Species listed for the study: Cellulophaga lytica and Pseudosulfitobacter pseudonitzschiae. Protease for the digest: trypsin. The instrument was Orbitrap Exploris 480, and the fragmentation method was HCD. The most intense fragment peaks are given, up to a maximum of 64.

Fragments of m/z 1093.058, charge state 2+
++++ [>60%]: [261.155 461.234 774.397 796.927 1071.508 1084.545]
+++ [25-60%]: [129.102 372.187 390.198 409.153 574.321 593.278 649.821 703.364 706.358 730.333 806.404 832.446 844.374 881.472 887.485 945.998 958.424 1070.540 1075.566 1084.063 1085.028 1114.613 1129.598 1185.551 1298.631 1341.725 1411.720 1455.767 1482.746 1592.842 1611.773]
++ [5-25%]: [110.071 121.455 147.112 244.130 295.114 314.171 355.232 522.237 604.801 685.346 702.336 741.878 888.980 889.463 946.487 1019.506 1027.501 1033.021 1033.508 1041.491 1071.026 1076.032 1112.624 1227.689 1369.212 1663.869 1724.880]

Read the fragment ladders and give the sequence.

The precursor ion at m/z 1093.058 carries charge 2+, so its neutral mass is 2184.101 Da.

y series read C-terminus first; origin at water plus a proton (19.018):
y1 147.112: +128.094 = K
y2 261.155: +114.043 = N
y3 390.198: +129.043 = E
y4 461.234: +71.036 = A
y5 574.321: +113.087 = L/I
y6 703.364: +129.043 = E
y7 774.397: +71.033 = A
y8 887.485: +113.088 = L/I
y10 1114.613: +227.128 = a gap (could be A + R, or L/I + N, or Q + V, in either order)
y11 1227.689: +113.076 = L/I
y12 1341.725: +114.036 = N
y13 1455.767: +114.042 = N
y14 1592.842: +137.075 = H
y15 1663.869: +71.027 = A
Interval from the last y ion to the full peptide (MH+): 521.24 = an unresolved gap

b series, reading in from the N-terminus, initial value a proton (1.007):
b2 295.114: +294.107 = a gap (could be F + M(+15.99), or M + Y, in either order)
b3 409.153: +114.039 = N
b4 522.237: +113.084 = L/I
b5 593.278: +71.041 = A
b6 730.333: +137.055 = H
b7 844.374: +114.041 = N
b8 958.424: +114.050 = N
b9 1071.508: +113.084 = L/I
b10 1185.551: +114.043 = N
b11 1298.631: +113.080 = L/I
b12 1411.720: +113.089 = L/I
b13 1482.746: +71.026 = A
b14 1611.773: +129.027 = E

Result: (294.107 Da)NLAHNNLNLLAELAENK, incomplete where a mass is shown. Each L may be isoleucine.

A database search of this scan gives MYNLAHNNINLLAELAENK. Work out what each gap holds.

MY accounts for the 294.107 gap (calc. 294.104).
The whole peptide comes to 2184.100 Da, against 2184.101 measured.

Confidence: almost certain, 99%
Peak identities: 110.071 (immonium H) | 129.102 (y1-18) | 147.112 (y1) | 244.130 (y2-17) | 261.155 (y2) | 295.114 (b2) | 314.171 (LAE internal) | 372.187 (y3-18) | 390.198 (y3) | 409.153 (b3) | 461.234 (y4) | 522.237 (b4) | 574.321 (y5) | 593.278 (b5) | 649.821 (b11^2) | 685.346 (y6-18) | 702.336 (a6) | 703.364 (y6) | 706.358 (b12^2) | 730.333 (b6) | 741.878 (b13^2) | 774.397 (y7) | 796.927 (y14^2) | 806.404 (b14^2) | 832.446 (y15^2) | 844.374 (b7) | 887.485 (y8) | 888.980 (y16^2) | 889.463 (b16-18^2) | 945.998 (y17^2) | 958.424 (b8) | 1071.508 (b9) | 1084.063 (p-18^2) | 1084.545 (p-17^2) | 1114.613 (y10) | 1185.551 (b10) | 1227.689 (y11) | 1298.631 (b11) | 1341.725 (y12) | 1411.720 (b12) | 1455.767 (y13) | 1482.746 (b13) | 1592.842 (y14) | 1611.773 (b14) | 1663.869 (y15) | 1724.880 (b15)